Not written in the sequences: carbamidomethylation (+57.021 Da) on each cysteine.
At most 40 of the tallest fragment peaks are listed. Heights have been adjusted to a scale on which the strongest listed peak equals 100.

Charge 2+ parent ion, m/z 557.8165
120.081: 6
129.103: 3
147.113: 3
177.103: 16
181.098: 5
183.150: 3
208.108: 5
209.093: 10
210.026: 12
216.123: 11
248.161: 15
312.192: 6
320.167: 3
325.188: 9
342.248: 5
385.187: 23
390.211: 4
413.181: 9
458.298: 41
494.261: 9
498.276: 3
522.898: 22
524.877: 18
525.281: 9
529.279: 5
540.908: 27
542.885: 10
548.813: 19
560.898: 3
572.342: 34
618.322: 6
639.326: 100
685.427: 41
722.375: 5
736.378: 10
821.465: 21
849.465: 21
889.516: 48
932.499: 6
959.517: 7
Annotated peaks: {"b6-H2O": 639.33, "y8": 889.52, "y6": 685.43, "y4": 458.30, "y5": 572.34, "b8-H2O": 849.47, "precursor-H2O^2": 548.81, "y2": 248.16, "b7-H2O": 736.38, "b2-NH3": 209.09, "b4-NH3": 413.18, "INP internal": 325.19, "b5-H2O": 525.28, "PIT internal": 312.19, "immonium F": 120.08, "b2-H2O": 208.11, "PGFIN internal": 529.28, "y1": 147.11, "y1-H2O": 129.10}
Putative peptide: QPGFINPITK [99%]
Modifications: none
Formula: C52H83N13O14
Calculated mass: 1113.6182 Da
Error: +0.2 ppm
Intensity explained: 64%
From protein: Adenine/guanine permease AZG1 (CHLRE_06g260700v5, A0A2K3DMN4)
Residues: 409-418
Taxon: Chlamydomonas reinhardtii
Measured neutral mass: 1113.618 Da
Residues the ladder does not order: Q1-P2, G3-F4, P7-I8

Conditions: Source species: Chlamydomonas reinhardtii. Lipid droplets isolated by sucrose gradient flotation from French-press lysed N-starved cells, detergent and salt washed, trypsin digested, nanoLC-MS/MS on Q Exactive HF, label-free. Protease: trypsin. Acquired on Q Exactive HF.